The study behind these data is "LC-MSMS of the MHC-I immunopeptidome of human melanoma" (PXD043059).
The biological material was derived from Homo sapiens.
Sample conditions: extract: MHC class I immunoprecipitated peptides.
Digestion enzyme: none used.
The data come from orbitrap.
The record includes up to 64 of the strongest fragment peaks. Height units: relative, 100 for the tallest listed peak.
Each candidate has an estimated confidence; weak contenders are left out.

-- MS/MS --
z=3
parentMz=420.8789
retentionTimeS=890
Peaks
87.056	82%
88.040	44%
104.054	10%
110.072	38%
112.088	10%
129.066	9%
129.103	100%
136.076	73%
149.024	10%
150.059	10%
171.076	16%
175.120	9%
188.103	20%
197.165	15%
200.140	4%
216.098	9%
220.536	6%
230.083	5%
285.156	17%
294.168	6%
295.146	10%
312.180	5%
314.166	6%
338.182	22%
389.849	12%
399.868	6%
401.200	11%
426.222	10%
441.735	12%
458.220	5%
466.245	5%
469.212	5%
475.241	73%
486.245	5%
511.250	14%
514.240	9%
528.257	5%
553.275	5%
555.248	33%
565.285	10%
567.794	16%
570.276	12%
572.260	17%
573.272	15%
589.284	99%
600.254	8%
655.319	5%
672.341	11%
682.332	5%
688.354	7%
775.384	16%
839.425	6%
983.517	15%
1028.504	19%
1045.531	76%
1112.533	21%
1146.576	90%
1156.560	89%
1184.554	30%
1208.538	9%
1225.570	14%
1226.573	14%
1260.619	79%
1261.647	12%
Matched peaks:
| m/z | ion |
|---|---|
| 338.182 | y2 +RY |
| 475.241 | y3 +H |
| 589.284 | y4 +N |
| 295.146 | y4^2 |
| 688.354 | y5 +V |
| 775.384 | y6 +S |
| 466.245 | y7^2 +R |
| 1045.531 | y8 +N |
| 1146.576 | y9 +T |
| 216.098 | b2 +NT |
| 486.245 | b4 +NR |
| 573.272 | b5 +S |
| 672.341 | b6 +V |
| 458.220 | y3-NH3 |
| 572.260 | y4-NH3 |
| 1028.504 | y8-NH3 |
| 565.285 | y9-NH3^2 |
| 469.212 | b4-NH3 |
| 655.319 | b6-NH3 |
| 87.056 | a1 |
| 188.103 | a2 |
| 1260.619 | precursor |
| 294.168 | int HR |
| 110.072 | immonium H |
| 112.088 | immonium R-NH3 |
| 136.076 | immonium Y |
Putative peptide: NTNRSVNHRY, 0.99
Modified residues: none
Theoretical neutral mass: 1259.6119 Da
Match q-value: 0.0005
Protein match: Sorting nexin-9 (SNX9, Q9Y5X1)
Species: Homo sapiens